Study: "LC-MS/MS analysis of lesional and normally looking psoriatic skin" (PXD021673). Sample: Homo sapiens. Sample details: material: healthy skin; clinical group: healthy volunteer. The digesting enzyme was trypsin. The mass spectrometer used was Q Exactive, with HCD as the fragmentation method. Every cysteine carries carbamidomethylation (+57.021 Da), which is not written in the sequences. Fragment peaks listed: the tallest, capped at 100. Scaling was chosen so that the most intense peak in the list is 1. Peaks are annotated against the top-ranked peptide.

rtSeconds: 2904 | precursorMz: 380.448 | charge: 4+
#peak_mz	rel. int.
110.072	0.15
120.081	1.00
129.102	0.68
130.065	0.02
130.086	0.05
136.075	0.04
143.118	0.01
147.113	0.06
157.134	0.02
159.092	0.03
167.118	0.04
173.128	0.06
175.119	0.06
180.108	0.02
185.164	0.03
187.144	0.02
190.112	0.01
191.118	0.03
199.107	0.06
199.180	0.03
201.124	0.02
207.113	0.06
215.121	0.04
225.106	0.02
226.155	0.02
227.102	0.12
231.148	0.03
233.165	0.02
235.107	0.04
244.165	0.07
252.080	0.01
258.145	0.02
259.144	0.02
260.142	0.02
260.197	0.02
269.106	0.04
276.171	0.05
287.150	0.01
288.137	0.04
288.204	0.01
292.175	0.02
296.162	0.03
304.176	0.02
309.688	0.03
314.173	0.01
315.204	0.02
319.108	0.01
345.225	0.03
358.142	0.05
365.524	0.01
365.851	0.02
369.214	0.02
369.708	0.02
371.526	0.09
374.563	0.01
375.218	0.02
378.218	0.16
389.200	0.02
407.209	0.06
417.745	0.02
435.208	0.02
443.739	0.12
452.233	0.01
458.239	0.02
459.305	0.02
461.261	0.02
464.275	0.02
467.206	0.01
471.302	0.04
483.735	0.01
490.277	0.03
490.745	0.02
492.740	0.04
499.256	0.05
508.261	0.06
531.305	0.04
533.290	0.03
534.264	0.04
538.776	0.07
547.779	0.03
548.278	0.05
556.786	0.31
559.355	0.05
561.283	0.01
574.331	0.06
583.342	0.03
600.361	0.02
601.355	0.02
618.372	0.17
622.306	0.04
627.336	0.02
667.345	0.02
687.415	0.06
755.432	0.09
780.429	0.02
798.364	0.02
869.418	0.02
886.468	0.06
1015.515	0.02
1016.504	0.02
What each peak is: {"147.11": "y1 +K", "244.17": "y2 +P", "315.20": "y3 +A", "471.30": "y4 +R", "618.37": "y5 +F", "309.69": "y5^2+", "755.43": "y6 +H", "378.22": "y6^2+", "886.47": "y7 +M", "443.74": "y7^2+", "296.16": "y7^3+", "1015.52": "y8 +E", "508.26": "y8^2+", "556.79": "y9^2+ +P", "371.53": "y9^3+", "622.31": "y10^2+ +M", "276.17": "b2 +FK", "407.21": "b3 +M", "129.10": "y1-H2O", "130.09": "y1-NH3", "226.16": "y2-H2O", "369.71": "y6-NH3^2+", "499.26": "y8-H2O^2+", "547.78": "y9-H2O^2+", "548.28": "y9-NH3^2+", "259.14": "b2-NH3", "389.20": "b3-H2O", "199.11": "int(PE-CO)", "227.10": "int(PE)", "260.14": "int(KM)", "269.11": "int(MH)", "304.18": "int(FR)", "358.14": "int(MPE)", "110.07": "H immonium", "120.08": "F immonium"}
Sequence: FKMPEMHFRAPK (0.99)
Mods: none
Elemental formula: C70H107N19O15S2
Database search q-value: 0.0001
Taxon: Homo sapiens
Residues whose order the peaks leave open: F1-K2